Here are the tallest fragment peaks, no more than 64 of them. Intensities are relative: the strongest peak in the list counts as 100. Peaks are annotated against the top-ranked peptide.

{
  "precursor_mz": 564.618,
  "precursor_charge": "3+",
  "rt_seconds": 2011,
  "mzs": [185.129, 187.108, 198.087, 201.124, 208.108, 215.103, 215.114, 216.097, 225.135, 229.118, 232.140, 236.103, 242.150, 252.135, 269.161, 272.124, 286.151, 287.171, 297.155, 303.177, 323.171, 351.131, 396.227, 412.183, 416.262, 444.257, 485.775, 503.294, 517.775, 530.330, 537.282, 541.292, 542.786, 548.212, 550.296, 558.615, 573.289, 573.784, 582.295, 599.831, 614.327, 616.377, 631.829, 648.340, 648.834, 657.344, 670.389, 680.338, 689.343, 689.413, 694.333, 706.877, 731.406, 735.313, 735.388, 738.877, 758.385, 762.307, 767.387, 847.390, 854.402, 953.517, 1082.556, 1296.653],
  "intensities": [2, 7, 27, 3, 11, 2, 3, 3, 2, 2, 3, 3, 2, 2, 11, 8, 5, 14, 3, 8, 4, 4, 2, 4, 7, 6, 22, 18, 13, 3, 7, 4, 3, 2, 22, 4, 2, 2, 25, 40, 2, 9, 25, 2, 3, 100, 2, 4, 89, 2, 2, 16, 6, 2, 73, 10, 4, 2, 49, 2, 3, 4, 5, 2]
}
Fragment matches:
  185.13 internal LA
  187.11 internal VD-CO
  198.09 b3-H2O
  201.12 internal IS
  215.10 internal VD
  215.11 y2-NH3
  216.10 b3
  229.12 internal VE
  232.14 y2
  242.15 internal LAG
  272.12 internal GVD
  286.15 y3-NH3
  297.16 b4-H2O
  303.18 y3
  412.18 b5-H2O
  416.26 y4
  444.26 y8²⁺
  485.78 y9-CH4SO²⁺
  503.29 y5
  517.78 y9²⁺
  548.21 internal EM[+15.9949]RD
  550.30 y10-CH4SO²⁺
  558.62 precursor-H2O³⁺
  573.29 y10-H2O²⁺
  573.78 y10-NH3²⁺
  582.30 y10²⁺
  599.83 y11-CH4SO²⁺
  616.38 y6
  631.83 y11²⁺
  657.34 y12-CH4SO²⁺
  680.34 y12-H2O²⁺
  689.34 y12²⁺
  706.88 y13-CH4SO²⁺
  731.41 y7
  735.39 y14-CH4SO²⁺
  738.88 y13²⁺
  758.39 y14-H2O²⁺
  767.39 y14²⁺
Putative peptide: GTGVDVEM[+15.9949]RDISLAGR
Confidence: very high
Next best: none in contention
PTMs: oxidation on M8; Elemental formula: C68H118N22O26S; Calculated mass: 1690.8308 Da; Backbone bonds with an ion: 13 of 15; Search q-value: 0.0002; Taxon: Chlorobaculum tepidum; Measured neutral mass: 1690.832 Da; Stretches of unproven order: G1-T2, G15-R16

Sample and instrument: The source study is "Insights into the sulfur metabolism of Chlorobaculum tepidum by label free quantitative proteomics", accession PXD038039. The origin of the sample is Chlorobaculum tepidum TLS. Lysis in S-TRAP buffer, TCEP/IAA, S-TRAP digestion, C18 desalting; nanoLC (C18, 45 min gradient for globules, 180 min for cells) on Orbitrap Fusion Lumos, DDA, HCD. Sample details: material: extracellular sulfur globules; time: 20 hours post incubation. Proteolytic enzyme: trypsin. Peptides were fragmented with HCD.